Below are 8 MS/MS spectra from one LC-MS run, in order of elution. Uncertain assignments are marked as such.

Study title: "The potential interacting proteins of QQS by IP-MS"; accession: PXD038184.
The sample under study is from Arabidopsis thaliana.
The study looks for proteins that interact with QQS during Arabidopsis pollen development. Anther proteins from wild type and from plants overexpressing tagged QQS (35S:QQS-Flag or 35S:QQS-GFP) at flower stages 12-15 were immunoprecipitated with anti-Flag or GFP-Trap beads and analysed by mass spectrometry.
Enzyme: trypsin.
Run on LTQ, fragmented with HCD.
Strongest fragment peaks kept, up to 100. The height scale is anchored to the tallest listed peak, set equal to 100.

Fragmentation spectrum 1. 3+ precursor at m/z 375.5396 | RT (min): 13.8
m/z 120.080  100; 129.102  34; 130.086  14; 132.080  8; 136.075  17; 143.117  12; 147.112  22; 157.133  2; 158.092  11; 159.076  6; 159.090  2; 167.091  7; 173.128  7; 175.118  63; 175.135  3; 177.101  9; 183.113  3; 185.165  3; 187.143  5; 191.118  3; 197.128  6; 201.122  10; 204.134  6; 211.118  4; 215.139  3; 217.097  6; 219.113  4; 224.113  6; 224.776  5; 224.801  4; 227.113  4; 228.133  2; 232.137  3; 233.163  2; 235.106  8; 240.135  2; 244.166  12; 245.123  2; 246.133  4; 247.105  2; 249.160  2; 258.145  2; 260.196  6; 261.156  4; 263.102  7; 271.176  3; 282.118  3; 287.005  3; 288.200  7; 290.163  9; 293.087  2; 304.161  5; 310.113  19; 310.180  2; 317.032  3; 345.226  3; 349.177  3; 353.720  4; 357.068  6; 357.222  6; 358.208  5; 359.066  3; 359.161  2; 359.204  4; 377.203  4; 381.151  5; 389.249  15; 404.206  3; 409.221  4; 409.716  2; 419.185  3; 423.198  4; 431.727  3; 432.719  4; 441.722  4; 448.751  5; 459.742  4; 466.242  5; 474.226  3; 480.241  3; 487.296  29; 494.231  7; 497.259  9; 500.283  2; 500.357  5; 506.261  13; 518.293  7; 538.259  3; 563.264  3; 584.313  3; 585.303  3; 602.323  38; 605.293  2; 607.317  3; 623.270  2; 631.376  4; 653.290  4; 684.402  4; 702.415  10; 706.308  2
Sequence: IDH[+57.0215]ALETIR
Confidence: 70%
Could also be: something unlisted (30%)
Peak identities: 175.118 is y1, 288.200 is y2, 389.249 is y3, 518.293 is y4, 631.376 is y5, 702.415 is y6, 448.751 is y7^2+, 506.261 is y8^2+, 423.198 is b3, 494.231 is b4, 607.317 is b5, 304.161 is b5^2+, 158.092 is y1-NH3, 271.176 is y2-NH3, 500.283 is y4-H2O, 684.402 is y6-H2O, 497.259 is y8-H2O^2+, 201.122 is a2, 466.242 is a4, 381.151 is int DH[+57.0215]A

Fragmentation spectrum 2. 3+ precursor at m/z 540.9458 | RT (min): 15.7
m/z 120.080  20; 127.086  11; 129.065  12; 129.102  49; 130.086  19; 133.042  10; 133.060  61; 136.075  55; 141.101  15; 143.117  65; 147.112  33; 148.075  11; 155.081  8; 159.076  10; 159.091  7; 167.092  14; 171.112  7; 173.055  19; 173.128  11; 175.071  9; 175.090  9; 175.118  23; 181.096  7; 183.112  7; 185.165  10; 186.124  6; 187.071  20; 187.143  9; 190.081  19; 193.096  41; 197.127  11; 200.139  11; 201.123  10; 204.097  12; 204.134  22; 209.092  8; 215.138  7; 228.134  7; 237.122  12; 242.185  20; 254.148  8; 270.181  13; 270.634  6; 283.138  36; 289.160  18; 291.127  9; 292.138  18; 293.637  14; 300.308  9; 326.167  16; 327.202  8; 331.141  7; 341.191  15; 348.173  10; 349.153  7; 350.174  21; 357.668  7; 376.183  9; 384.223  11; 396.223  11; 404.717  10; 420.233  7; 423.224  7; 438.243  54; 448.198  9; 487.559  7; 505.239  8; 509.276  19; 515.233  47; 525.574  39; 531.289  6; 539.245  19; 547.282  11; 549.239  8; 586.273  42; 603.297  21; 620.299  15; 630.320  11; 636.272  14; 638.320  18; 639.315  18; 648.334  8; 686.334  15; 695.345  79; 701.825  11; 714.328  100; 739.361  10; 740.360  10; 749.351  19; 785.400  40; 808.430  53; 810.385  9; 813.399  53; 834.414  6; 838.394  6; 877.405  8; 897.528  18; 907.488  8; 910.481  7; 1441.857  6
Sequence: RGWDAQVLGEAPH[+57.0215]K
Confidence: 75%
Could also be: something unlisted (25%)
Peak identities: 147.112 is y1, 341.191 is y2, 438.243 is y3, 509.276 is y4, 638.320 is y5, 695.345 is y6, 348.173 is y6^2+, 808.430 is y7, 404.717 is y7^2+, 907.488 is y8, 515.233 is b4, 586.273 is b5, 293.637 is b5^2+, 714.328 is b6, 357.668 is b6^2+, 813.399 is b7, 129.102 is y1-H2O, 130.086 is y1-NH3, 420.233 is y3-H2O, 349.153 is b6-NH3^2+, 686.334 is a6, 785.400 is a7, 270.181 is int VLG, 159.091 is imm W

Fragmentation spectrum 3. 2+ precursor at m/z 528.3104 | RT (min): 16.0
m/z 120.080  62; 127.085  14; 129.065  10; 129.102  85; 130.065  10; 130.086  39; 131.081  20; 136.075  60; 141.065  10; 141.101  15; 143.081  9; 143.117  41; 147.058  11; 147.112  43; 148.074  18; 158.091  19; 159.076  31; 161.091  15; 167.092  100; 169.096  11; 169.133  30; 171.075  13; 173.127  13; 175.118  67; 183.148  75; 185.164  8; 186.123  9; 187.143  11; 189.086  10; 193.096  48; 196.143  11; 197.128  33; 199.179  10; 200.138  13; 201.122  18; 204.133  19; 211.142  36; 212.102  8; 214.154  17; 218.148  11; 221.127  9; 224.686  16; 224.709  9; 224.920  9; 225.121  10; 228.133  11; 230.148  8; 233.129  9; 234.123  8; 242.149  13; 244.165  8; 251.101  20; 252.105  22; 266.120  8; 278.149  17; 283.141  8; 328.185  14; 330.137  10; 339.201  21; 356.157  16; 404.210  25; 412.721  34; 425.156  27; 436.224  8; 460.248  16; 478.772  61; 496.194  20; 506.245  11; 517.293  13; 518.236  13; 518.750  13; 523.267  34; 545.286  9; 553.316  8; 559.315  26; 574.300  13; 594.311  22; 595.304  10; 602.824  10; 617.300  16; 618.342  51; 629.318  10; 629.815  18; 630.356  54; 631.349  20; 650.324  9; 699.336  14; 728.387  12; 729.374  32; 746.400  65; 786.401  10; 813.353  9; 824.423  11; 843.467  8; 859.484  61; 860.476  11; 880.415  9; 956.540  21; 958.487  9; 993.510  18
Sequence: VPLQTIE[+57.0215]AK
Confidence: 90%
Peak identities: 147.112 is y1, 218.148 is y2, 404.210 is y3, 517.293 is y4, 618.342 is y5, 746.400 is y6, 859.484 is y7, 956.540 is y8, 478.772 is y8^2+, 197.128 is b2, 129.102 is y1-H2O, 130.086 is y1-NH3, 200.138 is y2-H2O, 201.122 is y2-NH3, 728.387 is y6-H2O, 729.374 is y6-NH3, 169.133 is a2, 339.201 is int PLQ

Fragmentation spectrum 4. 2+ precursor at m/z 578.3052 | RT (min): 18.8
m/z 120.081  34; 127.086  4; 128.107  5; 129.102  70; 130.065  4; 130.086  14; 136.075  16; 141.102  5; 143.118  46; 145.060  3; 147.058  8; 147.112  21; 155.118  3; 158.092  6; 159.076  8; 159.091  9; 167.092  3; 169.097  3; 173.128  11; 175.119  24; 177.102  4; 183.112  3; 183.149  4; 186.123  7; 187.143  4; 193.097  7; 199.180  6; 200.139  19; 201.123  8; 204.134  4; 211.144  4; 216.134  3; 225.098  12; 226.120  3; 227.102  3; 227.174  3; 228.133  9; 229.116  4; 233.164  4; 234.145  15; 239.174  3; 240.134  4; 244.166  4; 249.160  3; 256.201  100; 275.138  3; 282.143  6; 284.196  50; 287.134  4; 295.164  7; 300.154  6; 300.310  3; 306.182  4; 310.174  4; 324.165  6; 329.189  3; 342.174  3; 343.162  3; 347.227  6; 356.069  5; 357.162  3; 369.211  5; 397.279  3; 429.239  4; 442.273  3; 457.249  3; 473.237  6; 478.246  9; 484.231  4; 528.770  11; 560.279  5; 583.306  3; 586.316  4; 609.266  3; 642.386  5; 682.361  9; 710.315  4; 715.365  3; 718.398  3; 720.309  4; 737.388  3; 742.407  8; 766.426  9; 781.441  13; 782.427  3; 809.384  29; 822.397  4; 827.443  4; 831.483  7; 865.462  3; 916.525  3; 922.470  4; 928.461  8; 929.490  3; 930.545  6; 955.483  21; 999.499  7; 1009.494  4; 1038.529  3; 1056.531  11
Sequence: [+57.0215]-VANVELYYK
Confidence: 40%
Could also be: something unlisted (60%)
Peak identities: 147.112 is y1, 310.174 is y2, 473.237 is y3, 586.316 is y4, 715.365 is y5, 928.461 is y7, 999.499 is y8, 228.133 is b2, 342.174 is b3, 1009.494 is b8, 130.086 is y1-NH3, 324.165 is b3-H2O, 129.102 is a1, 200.139 is a2, 343.162 is int NVE, 136.075 is imm Y

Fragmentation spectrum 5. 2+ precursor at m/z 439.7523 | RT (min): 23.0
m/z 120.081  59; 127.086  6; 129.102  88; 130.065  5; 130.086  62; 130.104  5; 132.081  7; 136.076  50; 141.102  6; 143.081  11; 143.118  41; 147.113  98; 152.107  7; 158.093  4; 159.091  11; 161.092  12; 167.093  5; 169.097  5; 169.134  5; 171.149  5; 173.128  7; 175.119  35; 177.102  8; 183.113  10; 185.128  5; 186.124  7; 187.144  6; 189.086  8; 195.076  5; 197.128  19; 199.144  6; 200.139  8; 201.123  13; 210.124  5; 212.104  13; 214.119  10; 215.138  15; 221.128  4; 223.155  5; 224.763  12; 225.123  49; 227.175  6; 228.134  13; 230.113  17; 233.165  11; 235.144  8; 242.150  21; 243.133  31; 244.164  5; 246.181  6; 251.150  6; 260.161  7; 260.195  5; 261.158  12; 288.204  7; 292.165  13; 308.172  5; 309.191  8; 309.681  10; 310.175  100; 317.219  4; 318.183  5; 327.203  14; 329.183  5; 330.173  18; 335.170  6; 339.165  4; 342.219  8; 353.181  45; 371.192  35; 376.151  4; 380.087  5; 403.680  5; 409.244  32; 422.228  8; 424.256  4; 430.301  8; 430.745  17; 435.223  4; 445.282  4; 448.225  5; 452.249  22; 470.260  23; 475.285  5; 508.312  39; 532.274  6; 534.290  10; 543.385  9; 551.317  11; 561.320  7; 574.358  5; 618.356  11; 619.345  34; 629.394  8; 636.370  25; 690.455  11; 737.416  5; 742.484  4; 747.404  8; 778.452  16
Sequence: [+27.9949]-LTQVVYK
Confidence: 85%
Could also be: something unlisted (15%)
Peak identities: 147.113 is y1, 310.175 is y2, 409.244 is y3, 508.312 is y4, 636.370 is y5, 737.416 is y6, 243.133 is b2, 371.192 is b3, 470.260 is b4, 129.102 is y1-H2O, 130.086 is y1-NH3, 292.165 is y2-H2O, 619.345 is y5-NH3, 225.123 is b2-H2O, 353.181 is b3-H2O, 452.249 is b4-H2O, 551.317 is b5-H2O, 215.138 is a2, 430.745 is precursor-H2O^2+, 171.149 is int VV-CO, 199.144 is int VV, 200.139 is int QV-CO, 212.104 is int TQ-H2O, 228.134 is int QV, 230.113 is int TQ, 327.203 is int QVV, 329.183 is int TQV, 136.076 is imm Y, 130.104 is y1-H2O M+1

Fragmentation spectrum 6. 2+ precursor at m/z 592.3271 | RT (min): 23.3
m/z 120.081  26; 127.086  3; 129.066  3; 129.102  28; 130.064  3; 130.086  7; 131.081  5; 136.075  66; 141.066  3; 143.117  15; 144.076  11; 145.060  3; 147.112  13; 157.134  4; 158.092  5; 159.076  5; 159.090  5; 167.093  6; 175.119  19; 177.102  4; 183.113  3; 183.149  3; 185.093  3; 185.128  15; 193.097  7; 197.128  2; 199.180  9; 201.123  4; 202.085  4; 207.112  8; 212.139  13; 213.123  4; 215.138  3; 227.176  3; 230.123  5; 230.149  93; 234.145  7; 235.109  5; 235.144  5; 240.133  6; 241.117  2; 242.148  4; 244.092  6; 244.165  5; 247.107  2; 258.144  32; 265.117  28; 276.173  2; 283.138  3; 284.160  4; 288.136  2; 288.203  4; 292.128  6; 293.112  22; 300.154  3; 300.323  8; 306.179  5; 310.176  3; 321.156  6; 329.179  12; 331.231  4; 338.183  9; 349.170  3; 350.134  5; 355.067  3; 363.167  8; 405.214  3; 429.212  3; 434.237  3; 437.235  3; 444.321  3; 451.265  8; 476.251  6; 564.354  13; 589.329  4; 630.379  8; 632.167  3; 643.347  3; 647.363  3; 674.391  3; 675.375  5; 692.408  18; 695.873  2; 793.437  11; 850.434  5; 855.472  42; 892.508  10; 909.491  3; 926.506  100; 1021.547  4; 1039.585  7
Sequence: [+57.0215]-SLAYQIIYR
Confidence: 85%
Could also be: something unlisted (15%)
Peak identities: 175.119 is y1, 338.183 is y2, 451.265 is y3, 564.354 is y4, 692.408 is y5, 855.472 is y6, 926.506 is y7, 1039.585 is y8, 145.060 is b1, 258.144 is b2, 329.179 is b3, 158.092 is y1-NH3, 321.156 is y2-NH3, 434.237 is y3-NH3, 675.375 is y5-NH3, 909.491 is y7-NH3, 240.133 is b2-H2O, 230.149 is a2, 157.134 is int LA-CO, 185.128 is int LA, 199.180 is int II-CO, 207.112 is int AY-CO, 227.176 is int II, 235.109 is int AY, 242.148 is int QI, 292.128 is int YQ, 363.167 is int AYQ, 405.214 is int YQI, 476.251 is int LAYQ, 136.075 is imm Y

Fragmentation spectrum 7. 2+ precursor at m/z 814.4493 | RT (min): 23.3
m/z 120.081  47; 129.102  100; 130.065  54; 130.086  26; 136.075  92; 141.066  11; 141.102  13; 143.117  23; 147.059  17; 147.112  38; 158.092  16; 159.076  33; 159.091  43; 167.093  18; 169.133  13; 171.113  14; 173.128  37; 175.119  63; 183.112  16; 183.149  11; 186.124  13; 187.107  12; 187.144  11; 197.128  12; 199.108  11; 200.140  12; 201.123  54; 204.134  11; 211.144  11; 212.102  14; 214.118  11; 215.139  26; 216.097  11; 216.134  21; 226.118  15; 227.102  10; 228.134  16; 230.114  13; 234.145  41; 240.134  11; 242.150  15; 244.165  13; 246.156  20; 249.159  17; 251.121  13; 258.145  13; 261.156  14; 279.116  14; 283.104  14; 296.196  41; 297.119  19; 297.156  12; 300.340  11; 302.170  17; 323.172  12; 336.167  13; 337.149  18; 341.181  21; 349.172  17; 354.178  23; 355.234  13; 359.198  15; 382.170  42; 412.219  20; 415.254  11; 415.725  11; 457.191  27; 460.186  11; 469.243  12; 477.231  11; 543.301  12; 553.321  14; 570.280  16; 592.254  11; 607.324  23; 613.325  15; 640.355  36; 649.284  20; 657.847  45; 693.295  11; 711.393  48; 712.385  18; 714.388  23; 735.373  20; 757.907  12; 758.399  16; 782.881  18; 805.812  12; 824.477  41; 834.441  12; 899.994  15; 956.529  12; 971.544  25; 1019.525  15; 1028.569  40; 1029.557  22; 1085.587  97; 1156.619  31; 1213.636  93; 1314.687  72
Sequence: ISITGAGGFIASH[+57.0215]IAR
Confidence: 75%
Could also be: something unlisted (25%)
Peak identities: 175.119 is y1, 246.156 is y2, 553.321 is y4, 640.355 is y5, 711.393 is y6, 824.477 is y7, 971.544 is y8, 1028.569 is y9, 1085.587 is y10, 543.301 is y10^2+, 1156.619 is y11, 1213.636 is y12, 607.324 is y12^2+, 1314.687 is y13, 657.847 is y13^2+, 714.388 is y14^2+, 757.907 is y15^2+, 201.123 is b2, 415.254 is b4, 158.092 is y1-NH3, 183.112 is b2-H2O, 296.196 is b3-H2O, 173.128 is a2, 212.102 is int TGA-H2O, 230.114 is int TGA, 302.170 is int SIT, 120.081 is imm F

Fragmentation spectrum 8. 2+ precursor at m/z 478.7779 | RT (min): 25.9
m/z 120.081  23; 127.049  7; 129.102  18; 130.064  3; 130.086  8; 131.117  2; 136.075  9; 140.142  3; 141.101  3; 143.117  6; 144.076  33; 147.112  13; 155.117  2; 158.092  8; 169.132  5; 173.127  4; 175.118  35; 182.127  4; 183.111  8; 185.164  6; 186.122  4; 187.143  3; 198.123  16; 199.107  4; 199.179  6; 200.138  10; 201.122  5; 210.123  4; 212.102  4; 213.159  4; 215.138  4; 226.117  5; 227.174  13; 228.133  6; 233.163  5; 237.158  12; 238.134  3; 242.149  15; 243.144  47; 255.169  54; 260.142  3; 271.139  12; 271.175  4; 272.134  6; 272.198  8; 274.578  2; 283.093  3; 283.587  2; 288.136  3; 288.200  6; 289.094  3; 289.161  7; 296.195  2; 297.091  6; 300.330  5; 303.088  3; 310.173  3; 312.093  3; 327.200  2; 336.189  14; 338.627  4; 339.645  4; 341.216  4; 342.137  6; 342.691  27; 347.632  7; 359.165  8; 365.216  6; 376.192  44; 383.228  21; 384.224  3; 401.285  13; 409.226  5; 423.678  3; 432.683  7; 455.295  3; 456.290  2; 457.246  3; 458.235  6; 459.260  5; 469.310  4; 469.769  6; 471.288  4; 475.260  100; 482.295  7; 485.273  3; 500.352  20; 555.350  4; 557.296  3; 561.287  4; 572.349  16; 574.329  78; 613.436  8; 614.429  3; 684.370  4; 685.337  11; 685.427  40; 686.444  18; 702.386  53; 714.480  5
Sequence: [+27.9949]-IIQVVSNR
Confidence: 85%
Could also be: something unlisted (15%)
Peak identities: 175.118 is y1, 289.161 is y2, 376.192 is y3, 475.260 is y4, 238.134 is y4^2+, 574.329 is y5, 702.386 is y6, 255.169 is b2, 383.228 is b3, 482.295 is b4, 158.092 is y1-NH3, 272.134 is y2-NH3, 359.165 is y3-NH3, 457.246 is y4-H2O, 458.235 is y4-NH3, 684.370 is y6-H2O, 342.691 is y6-H2O^2+, 237.158 is b2-H2O, 365.216 is b3-H2O, 227.174 is a2, 469.769 is precursor-H2O^2+, 200.138 is int QV-CO, 228.133 is int QV, 242.149 is int IQ, 327.200 is int QVV, 341.216 is int IQV